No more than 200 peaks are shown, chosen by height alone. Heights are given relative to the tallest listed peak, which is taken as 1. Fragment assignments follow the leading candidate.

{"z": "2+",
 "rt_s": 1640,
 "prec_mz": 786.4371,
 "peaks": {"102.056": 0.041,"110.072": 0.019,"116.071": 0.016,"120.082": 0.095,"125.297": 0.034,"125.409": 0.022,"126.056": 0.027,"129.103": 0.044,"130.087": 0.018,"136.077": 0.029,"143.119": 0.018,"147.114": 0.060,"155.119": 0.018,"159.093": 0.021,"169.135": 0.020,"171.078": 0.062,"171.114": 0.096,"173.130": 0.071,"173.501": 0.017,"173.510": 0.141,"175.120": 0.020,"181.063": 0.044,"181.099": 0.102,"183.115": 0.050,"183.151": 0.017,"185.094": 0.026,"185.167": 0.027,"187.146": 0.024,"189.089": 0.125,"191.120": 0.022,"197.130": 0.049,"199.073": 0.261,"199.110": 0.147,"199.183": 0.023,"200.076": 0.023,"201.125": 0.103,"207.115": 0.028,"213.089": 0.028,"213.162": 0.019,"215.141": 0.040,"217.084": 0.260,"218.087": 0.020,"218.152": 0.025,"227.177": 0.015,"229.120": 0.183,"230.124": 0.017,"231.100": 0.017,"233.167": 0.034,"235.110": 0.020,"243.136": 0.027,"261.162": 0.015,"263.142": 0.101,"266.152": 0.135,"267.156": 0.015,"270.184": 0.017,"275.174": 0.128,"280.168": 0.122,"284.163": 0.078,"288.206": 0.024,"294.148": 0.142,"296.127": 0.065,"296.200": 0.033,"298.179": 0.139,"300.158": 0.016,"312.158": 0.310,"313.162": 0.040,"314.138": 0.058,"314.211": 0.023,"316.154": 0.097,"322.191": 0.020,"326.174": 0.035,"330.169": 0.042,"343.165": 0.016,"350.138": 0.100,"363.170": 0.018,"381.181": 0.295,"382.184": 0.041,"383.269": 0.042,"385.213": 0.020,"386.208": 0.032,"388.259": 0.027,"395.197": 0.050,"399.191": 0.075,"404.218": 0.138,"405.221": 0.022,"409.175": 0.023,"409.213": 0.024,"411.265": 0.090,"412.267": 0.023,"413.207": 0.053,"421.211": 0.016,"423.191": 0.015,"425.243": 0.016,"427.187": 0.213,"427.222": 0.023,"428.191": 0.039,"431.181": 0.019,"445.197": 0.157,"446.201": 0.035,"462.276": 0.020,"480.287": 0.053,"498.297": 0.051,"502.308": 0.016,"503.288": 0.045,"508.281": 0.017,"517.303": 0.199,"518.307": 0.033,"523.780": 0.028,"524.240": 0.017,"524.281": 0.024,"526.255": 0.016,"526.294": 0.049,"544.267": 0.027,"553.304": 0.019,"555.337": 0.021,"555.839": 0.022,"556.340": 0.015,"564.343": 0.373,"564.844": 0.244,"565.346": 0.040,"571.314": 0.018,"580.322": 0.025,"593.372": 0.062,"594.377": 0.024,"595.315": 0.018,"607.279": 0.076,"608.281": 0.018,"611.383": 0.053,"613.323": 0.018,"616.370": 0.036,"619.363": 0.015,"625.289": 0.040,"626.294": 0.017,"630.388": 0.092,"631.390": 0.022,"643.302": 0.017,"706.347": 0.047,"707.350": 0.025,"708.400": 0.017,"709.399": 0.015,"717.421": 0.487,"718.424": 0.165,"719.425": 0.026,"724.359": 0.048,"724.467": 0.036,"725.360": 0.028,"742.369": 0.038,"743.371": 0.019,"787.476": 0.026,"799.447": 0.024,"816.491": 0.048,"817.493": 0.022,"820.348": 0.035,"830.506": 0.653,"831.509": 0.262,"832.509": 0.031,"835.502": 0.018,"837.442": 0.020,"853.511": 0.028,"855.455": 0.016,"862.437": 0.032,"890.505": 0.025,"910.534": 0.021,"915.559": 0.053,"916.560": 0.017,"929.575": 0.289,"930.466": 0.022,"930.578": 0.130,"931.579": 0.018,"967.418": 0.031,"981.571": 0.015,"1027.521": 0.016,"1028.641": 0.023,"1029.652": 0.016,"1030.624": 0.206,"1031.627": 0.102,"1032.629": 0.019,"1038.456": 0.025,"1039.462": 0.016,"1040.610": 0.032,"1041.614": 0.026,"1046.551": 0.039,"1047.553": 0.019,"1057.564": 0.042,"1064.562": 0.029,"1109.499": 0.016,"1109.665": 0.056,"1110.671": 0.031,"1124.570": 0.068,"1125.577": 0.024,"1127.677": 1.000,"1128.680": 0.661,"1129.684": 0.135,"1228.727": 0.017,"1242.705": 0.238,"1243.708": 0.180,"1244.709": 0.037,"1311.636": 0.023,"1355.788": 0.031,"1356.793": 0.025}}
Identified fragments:
  147.114 y1 +K
  218.152 y2 +A
  275.174 y3 +G
  404.218 y4 +E
  517.303 y5 +I
  630.388 y6 +I
  717.421 y7 +S
  830.506 y8 +I
  929.575 y9 +V
  1030.624 y10 +T
  1127.677 y11 +P
  564.343 y11(2+)
  1242.705 y12 +D
  1355.788 y13 +L
  217.084 b2 +ES
  330.169 b3 +L
  445.197 b4 +D
  643.302 b6 +PT
  742.369 b7 +V
  855.455 b8 +I
  129.103 y1-H2O
  130.087 y1-NH3
  201.125 y2-NH3
  386.208 y4-H2O
  1109.665 y11-H2O
  555.337 y11-H2O(2+)
  199.073 b2-H2O
  312.158 b3-H2O
  427.187 b4-H2O
  524.240 b5-H2O
  625.289 b6-H2O
  724.359 b7-H2O
  837.442 b8-H2O
  102.056 a1
  189.089 a2
  171.114 int PT-CO
  181.099 int PT-H2O
  185.094 int DP-CO
  185.167 int VI-CO
  199.110 int PT
  199.183 int II-CO
  213.089 int DP
  213.162 int VI
  215.141 int IE-CO
  227.177 int II
  229.120 int LD
  243.136 int IE
  280.168 int PTV-H2O
  296.127 int DPT-H2O
  296.200 int TVI-H2O
  298.179 int PTV
  300.158 int IEG
  314.138 int DPT
  314.211 int TVI
  316.154 int SLD
  326.174 int LDP
  411.265 int PTVI
  413.207 int SLDP
  427.222 int LDPT
  498.297 int PTVIS
  611.383 int PTVISI
  200.076 b2-H2O+i
  218.087 b2+i
  230.124 int LD+i
  313.162 b3-H2O+i
  405.221 y4+i
  412.267 int PTVI+i
  428.191 b4-H2O+i
  446.201 b4+i
  518.307 y5+i
  555.839 y11-H2O(2+)+i
  556.340 y11-H2O(2+)+2i
  564.844 y11(2+)+i
  565.346 y11(2+)+2i
  626.294 b6-H2O+i
  631.390 y6+i
  718.424 y7+i
  719.425 y7+2i
  725.360 b7-H2O+i
  743.371 b7+i
  831.509 y8+i
  832.509 y8+2i
  930.578 y9+i
  931.579 y9+2i
  1031.627 y10+i
  1032.629 y10+2i
  1110.671 y11-H2O+i
  1128.680 y11+i
  1129.684 y11+2i
  1243.708 y12+i
  1244.709 y12+2i
  1356.793 y13+i
Proposed peptides:
  ESLDPTVISIIEGAK: 99%
Modifications: none
Cleavages seen: 13 of 14
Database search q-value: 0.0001
Source protein: Urea amidolyase (DUR1,2, P32528)
Location: 336-350
Taxon: Saccharomyces cerevisiae
Stretches of unproven order: E1-S2

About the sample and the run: Sample species: Saccharomyces cerevisiae. Yeast OrthoRep populations carrying the Arabidopsis methionine synthases AtMS1 or AtMS2 were continuously evolved under rising selenomethionine in methionine-free medium. Label-free untargeted proteomics compared evolved with unevolved (starter) populations of each enzyme to assess target enzyme abundance and host methionine metabolic adaptation. Recorded for this sample: method: nano C18 LC, Orbitrap Fusion DDA, label-free. Protease used: trypsin. The peptide ions were fragmented by HCD.